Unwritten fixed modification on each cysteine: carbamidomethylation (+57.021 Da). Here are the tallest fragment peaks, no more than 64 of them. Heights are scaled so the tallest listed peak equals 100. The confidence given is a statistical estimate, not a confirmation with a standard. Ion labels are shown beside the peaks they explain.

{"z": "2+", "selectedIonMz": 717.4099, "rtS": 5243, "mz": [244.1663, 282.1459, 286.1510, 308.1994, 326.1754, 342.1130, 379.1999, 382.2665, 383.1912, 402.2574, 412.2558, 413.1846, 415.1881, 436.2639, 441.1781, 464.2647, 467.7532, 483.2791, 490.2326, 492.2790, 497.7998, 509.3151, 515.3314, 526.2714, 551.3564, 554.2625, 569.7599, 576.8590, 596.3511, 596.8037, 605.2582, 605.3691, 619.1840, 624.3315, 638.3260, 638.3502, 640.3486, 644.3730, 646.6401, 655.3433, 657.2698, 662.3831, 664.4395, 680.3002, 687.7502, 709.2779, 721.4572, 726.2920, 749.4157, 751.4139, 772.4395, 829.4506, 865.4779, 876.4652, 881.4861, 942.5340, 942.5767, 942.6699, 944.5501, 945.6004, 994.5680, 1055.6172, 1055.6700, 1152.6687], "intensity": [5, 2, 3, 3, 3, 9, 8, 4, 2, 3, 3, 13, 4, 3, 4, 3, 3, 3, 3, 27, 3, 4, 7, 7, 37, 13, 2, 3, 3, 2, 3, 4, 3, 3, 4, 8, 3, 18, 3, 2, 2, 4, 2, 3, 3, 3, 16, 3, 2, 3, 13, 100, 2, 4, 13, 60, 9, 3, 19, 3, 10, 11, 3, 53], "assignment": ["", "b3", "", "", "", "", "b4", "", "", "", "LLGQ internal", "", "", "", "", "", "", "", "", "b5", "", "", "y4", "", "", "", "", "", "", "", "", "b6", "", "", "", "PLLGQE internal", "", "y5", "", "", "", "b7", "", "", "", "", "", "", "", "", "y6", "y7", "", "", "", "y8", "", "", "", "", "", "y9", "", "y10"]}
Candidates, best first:
#1 [-17.0265]-QAVPLLGQEINIR | 0.99
Formula: C64H108N18O19
Theoretical neutral mass: 1432.8038 Da
Precursor mass error: +1.0 ppm
Cleavages seen: 7 of 12
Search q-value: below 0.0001

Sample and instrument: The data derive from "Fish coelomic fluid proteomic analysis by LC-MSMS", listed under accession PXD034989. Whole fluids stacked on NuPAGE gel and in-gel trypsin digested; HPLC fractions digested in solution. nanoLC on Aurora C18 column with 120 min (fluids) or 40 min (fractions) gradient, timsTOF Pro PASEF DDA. Digestion of the proteins employed trypsin. Tandem mass spectra were obtained on timsTOF Pro.